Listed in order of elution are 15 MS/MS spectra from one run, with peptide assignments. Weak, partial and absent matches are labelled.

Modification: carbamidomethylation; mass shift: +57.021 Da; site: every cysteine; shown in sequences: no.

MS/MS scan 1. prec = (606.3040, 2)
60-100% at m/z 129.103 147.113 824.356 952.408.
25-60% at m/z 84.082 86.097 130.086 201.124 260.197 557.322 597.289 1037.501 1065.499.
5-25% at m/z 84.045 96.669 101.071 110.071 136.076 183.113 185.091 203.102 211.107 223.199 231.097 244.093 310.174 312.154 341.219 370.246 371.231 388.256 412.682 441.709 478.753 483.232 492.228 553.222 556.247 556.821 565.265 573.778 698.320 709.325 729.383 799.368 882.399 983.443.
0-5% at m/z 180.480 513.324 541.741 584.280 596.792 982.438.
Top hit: [-17.0265]-QTNRPEDQIK
Match confidence: 80%
Labelled peaks: 147.11 y1, 260.20 y2, 388.26 y3, 729.38 y6, 483.23 b4, 709.33 b6, 824.36 b7, 412.68 b7++, 952.41 b8, 1065.50 b9, 129.10 y1-H2O, 130.09 y1-NH3, 370.25 y3-H2O, 371.23 y3-NH3, 84.05 a1, 185.09 a2, 1037.50 a9, 244.09 int(DQ), 84.08 immonium K-NH3, 86.10 immonium L/I, 101.07 immonium Q

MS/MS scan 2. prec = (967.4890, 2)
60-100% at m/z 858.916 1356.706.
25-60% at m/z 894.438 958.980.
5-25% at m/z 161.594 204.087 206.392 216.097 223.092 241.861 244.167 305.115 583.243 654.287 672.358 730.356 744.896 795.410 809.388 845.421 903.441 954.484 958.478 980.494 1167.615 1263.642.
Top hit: SQETHALGRPGQPEEVAK
Match confidence: 99%
Formula: C81H132N26O29 | Calculated mass: 1932.9654 Da | Taxon: Psylliodes chrysocephalus
Labelled peaks: 672.36 y6, 954.48 y9, 1167.62 y11, 744.90 y14++, 795.41 y15++, 216.10 b2, 583.24 b5, 654.29 b6, 980.49 b9, 809.39 b15++, 858.92 b16++, 894.44 b17++, 958.48 p-H2O++, 958.98 p-NH3++

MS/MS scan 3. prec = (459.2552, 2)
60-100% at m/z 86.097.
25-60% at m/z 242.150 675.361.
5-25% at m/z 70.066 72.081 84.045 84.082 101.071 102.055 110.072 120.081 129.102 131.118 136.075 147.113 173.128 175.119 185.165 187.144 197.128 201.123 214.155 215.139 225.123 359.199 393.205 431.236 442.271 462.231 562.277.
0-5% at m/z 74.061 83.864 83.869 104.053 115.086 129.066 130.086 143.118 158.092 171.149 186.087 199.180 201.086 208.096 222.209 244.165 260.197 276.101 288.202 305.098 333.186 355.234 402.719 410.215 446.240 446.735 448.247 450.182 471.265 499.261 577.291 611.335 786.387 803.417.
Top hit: IQIMANAR selected as M+1
Match confidence: 75%
Labelled peaks: 175.12 y1, 431.24 y4, 562.28 y5, 675.36 y6, 803.42 y7, 242.15 b2, 355.23 b3, 158.09 y1-NH3, 786.39 y7-NH3, 225.12 b2-NH3, 214.16 a2, 186.09 int(AN), 84.05 immonium Q-NH3, 86.10 immonium L/I, 101.07 immonium Q, 104.05 immonium M

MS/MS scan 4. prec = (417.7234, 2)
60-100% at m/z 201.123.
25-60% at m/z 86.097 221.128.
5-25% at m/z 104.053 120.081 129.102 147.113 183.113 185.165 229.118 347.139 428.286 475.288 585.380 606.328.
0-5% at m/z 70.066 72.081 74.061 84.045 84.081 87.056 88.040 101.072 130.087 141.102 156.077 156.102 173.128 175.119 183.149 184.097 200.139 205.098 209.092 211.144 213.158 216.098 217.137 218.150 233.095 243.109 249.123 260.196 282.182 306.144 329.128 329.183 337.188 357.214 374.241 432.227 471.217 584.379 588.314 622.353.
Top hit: DLMTNLK
Match confidence: 85%
Formula: C35H63N9O12S | Calculated mass: 833.4317 Da | Taxon: Psylliodes chrysocephalus
Labelled peaks: 147.11 y1, 260.20 y2, 374.24 y3, 475.29 y4, 606.33 y5, 229.12 b2, 129.10 y1-H2O, 130.09 y1-NH3, 357.21 y3-NH3, 588.31 y5-H2O, 88.04 a1, 201.12 a2, 216.10 int(TN), 233.10 int(MT), 329.13 int(MTN-H2O), 329.18 int(TNL), 347.14 int(MTN), 74.06 immonium T, 84.08 immonium K-NH3, 86.10 immonium L/I, 87.06 immonium N, 104.05 immonium M

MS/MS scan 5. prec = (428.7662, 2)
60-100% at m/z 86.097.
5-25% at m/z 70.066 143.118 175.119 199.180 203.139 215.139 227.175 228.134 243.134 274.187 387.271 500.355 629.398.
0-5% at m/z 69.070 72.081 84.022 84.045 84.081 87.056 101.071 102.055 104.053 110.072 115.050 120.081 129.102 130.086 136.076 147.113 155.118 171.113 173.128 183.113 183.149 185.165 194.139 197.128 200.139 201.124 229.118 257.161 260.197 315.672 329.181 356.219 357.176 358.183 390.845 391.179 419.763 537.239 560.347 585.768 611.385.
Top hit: GGIEILVR
Match confidence: 95%
Formula: C38H69N11O11 | Calculated mass: 855.5178 Da | Taxon: Psylliodes chrysocephalus
Labelled peaks: 175.12 y1, 274.19 y2, 387.27 y3, 500.36 y4, 629.40 y5, 115.05 b2, 228.13 b3, 357.18 b4, 257.16 y2-NH3, 611.39 y5-H2O, 87.06 a2, 200.14 a3, 329.18 a4, 419.76 p-H2O++, 143.12 int(GI-CO), 171.11 int(GI), 199.18 int(IL-CO), 215.14 int(IE-CO), 227.18 int(IL), 243.13 int(IE), 356.22 int(IEI), 72.08 immonium V, 84.05 immonium E-H2O, 86.10 immonium L/I, 102.06 immonium E

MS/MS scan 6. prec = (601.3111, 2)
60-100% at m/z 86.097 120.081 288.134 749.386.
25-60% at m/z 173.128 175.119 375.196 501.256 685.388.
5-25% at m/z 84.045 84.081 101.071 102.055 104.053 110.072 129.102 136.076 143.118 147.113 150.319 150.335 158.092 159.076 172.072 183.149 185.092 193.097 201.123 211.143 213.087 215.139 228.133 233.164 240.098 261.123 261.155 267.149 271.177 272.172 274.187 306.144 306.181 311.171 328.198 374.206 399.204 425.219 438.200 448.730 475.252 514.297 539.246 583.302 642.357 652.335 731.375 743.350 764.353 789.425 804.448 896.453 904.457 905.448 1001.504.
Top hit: SLPDFQELPR
Match confidence: 90%
Formula: C54H84N14O17 | Calculated mass: 1200.6139 Da | Taxon: Psylliodes chrysocephalus
Labelled peaks: 175.12 y1, 272.17 y2, 514.30 y4, 642.36 y5, 789.43 y6, 904.46 y7, 1001.50 y8, 501.26 y8++, 201.12 b2, 158.09 y1-NH3, 173.13 a2, 84.05 immonium E-H2O, 86.10 immonium L/I, 101.07 immonium Q, 102.06 immonium E, 120.08 immonium F

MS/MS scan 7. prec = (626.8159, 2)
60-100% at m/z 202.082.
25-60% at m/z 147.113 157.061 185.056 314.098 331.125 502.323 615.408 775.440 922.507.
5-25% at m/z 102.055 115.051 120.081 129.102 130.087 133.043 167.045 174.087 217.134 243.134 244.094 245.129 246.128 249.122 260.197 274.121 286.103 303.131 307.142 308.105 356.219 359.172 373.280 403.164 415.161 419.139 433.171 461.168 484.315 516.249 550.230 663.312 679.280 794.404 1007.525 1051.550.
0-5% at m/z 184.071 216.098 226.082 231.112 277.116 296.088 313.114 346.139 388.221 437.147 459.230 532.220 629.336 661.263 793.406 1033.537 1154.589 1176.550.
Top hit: NSEKCPHKPR
Match confidence: 40%
Labelled peaks: 794.40 y6, 922.51 y7, 1051.55 y8, 202.08 b2, 331.13 b3, 1033.54 y8-H2O, 184.07 b2-H2O, 185.06 b2-NH3, 313.11 b3-H2O, 314.10 b3-NH3, 174.09 a2, 303.13 a3, 102.06 immonium E, 133.04 immonium C(cam)

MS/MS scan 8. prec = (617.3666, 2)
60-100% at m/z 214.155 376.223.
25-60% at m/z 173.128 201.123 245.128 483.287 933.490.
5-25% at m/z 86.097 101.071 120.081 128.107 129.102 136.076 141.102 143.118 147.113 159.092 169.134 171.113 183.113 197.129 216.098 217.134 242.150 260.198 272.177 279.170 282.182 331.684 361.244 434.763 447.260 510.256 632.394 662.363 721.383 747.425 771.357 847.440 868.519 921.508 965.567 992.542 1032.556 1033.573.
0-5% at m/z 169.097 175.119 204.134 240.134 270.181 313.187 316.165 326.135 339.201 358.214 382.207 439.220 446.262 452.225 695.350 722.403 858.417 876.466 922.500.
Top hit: KAVFANIRSAR selected as M+1
Match confidence: 35%
Labelled peaks: 175.12 y1, 1033.57 y9, 316.17 y3-NH3, 183.11 b2-NH3, 282.18 b3-NH3, 86.10 immonium L/I, 120.08 immonium F

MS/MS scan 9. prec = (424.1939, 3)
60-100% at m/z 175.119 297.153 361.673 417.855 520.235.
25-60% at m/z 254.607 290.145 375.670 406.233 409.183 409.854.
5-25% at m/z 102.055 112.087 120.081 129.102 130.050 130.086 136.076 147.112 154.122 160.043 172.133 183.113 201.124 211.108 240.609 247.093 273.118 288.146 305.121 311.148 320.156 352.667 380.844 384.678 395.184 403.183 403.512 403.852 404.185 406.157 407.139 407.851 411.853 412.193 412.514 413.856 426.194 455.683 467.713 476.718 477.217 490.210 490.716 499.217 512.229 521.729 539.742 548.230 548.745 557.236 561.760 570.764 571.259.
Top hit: not identified

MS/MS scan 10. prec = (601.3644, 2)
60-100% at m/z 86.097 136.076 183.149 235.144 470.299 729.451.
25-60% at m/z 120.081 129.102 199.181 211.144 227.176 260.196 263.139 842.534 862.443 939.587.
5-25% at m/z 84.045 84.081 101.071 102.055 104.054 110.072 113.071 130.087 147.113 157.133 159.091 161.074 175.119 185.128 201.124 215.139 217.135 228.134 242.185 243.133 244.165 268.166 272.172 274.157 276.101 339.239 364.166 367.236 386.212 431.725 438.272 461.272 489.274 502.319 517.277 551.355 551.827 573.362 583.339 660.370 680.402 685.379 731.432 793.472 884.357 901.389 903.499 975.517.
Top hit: VYPLGVALEIK
Match confidence: 99%
Formula: C58H96N12O15 | Calculated mass: 1200.7118 Da | Taxon: Psylliodes chrysocephalus
Labelled peaks: 147.11 y1, 260.20 y2, 502.32 y4, 573.36 y5, 729.45 y7, 842.53 y8, 939.59 y9, 470.30 y9++, 551.83 y10++, 263.14 b2, 129.10 y1-H2O, 130.09 y1-NH3, 242.19 y2-H2O, 235.14 a2, 157.13 int(AL-CO), 183.15 int(PL-CO), 185.13 int(AL), 211.14 int(PL), 215.14 int(LE-CO), 228.13 int(GVA), 243.13 int(LE), 268.17 int(PLG), 367.24 int(PLGV), 438.27 int(PLGVA), 551.36 int(PLGVAL), 84.05 immonium E-H2O, 84.08 immonium K-NH3, 86.10 immonium L/I, 102.06 immonium E, 136.08 immonium Y

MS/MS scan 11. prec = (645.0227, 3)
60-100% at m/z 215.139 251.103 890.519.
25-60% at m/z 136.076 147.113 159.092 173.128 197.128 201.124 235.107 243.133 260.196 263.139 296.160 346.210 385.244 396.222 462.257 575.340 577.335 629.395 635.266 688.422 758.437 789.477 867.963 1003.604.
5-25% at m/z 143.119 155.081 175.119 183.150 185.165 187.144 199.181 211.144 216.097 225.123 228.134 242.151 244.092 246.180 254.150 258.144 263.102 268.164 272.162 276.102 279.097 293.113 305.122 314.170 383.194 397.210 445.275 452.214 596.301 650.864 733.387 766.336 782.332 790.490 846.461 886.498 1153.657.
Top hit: EIASSLNSQLTTLLSEVK
Match confidence: 99%
Formula: C83H145N21O31 | Calculated mass: 1932.0415 Da | Taxon: Psylliodes chrysocephalus
Labelled peaks: 147.11 y1, 246.18 y2, 462.26 y4, 575.34 y5, 688.42 y6, 789.48 y7, 890.52 y8, 1003.60 y9, 243.13 b2, 314.17 b3, 225.12 b2-H2O, 296.16 b3-H2O, 383.19 b4-H2O, 215.14 a2, 254.15 int(IAS-H2O), 272.16 int(IAS)
Another precursor seems to contribute: DYENLFPGLQEAIVAQK/3 at m/z 645.67, with 279.10 b2, 346.21 y3, 445.28 y4, 629.40 y6, 635.27 b5, 758.44 y7, 782.33 b6, 886.50 y8, 1153.66 y11

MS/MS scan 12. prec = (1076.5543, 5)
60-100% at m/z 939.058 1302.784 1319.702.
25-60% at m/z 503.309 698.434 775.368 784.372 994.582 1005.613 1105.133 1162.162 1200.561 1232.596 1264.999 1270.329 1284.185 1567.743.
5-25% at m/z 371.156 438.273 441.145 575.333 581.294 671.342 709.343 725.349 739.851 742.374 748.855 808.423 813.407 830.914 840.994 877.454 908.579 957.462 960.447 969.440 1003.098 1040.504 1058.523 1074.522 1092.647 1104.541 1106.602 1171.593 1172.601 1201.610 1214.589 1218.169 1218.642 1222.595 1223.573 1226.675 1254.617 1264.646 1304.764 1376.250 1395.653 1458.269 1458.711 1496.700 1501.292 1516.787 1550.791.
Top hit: unidentified

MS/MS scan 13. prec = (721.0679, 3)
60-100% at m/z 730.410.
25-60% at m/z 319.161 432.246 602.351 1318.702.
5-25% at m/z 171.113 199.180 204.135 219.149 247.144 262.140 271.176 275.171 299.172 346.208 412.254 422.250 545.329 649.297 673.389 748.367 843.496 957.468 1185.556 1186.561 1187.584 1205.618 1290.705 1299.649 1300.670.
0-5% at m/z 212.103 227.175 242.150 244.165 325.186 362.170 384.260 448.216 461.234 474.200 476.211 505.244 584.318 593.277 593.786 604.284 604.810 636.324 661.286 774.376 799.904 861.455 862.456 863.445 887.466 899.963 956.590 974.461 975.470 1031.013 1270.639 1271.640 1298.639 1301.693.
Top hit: unknown

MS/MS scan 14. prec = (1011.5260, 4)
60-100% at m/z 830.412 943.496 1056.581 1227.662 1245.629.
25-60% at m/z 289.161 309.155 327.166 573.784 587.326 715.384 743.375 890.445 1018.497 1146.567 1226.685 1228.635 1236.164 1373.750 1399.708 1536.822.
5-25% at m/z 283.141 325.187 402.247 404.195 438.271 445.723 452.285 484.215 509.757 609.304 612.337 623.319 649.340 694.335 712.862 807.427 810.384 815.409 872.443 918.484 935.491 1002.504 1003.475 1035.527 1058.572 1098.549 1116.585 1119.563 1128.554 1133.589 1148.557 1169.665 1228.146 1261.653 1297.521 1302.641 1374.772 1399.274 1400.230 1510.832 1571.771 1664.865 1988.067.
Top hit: none found

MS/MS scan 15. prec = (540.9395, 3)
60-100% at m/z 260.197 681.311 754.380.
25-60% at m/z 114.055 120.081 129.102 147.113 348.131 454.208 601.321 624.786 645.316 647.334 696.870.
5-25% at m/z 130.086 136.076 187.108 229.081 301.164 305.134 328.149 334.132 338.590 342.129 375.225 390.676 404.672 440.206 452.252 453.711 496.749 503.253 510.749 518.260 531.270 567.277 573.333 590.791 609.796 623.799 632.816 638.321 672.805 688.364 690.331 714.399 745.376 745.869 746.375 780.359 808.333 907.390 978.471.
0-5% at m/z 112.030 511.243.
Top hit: unidentified

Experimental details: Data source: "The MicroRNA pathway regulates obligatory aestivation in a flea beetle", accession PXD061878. Sample organism: Psylliodes chrysocephalus. Conditions of this sample: material: whole body, adult females (pool of 4). The peptides come from proteins digested with trypsin. Peptides were fragmented with HCD and the spectra were recorded on Q Exactive.